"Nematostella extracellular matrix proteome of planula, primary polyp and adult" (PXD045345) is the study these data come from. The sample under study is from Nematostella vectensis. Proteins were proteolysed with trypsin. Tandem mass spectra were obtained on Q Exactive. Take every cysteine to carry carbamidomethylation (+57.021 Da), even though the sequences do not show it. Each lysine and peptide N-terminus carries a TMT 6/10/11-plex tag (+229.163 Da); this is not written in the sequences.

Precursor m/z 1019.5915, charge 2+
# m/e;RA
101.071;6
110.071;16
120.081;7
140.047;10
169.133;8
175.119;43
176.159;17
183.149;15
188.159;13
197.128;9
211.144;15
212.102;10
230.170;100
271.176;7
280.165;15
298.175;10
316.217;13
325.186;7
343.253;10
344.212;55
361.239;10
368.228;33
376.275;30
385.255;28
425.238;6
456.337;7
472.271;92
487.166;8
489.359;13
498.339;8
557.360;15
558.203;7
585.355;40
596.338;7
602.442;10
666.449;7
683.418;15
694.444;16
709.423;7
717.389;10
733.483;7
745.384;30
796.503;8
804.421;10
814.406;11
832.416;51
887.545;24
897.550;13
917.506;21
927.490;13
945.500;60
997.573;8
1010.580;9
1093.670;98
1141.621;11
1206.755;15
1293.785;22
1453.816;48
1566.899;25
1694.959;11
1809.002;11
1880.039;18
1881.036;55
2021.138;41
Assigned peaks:
230.170  intact tag
1093.670  y10
472.271  b2
945.500  b6
344.212  b1
832.416  b5
1453.816  y13
175.119  y1
585.355  b3
368.228  y3-17
745.384  b4
385.255  y3
1566.899  y14
1293.785  y12
917.506  a6
557.360  a3
1206.755  y11
683.418  y6
280.165  internal SLP-18
211.144  internal LP
183.149  internal LP-28
316.217  a1
927.490  b6-18
897.550  y8
1141.621  b8
1694.959  y15
814.406  b5-18
717.389  a4
804.421  a5
298.175  internal SLP
1010.580  precursor-18^2
197.128  internal PV
796.503  y7
169.133  internal PV-28
498.339  y4
596.338  internal PVTLGQ
271.176  y2-17
101.071  immonium Q
Best match: NQICSLPVTLGQLPLR (near certain, 99%)
Modified residues: only the fixed ones
Monoisotopic mass: 2037.1608 Da
Precursor mass error: +3.8 ppm
Share of listed intensity explained: 73%
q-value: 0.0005
Protein: Uncharacterized protein (NEMVEDRAFT_v1g106465, A7S6J9)
Location: 97-112
Observed mass: 2037.168 Da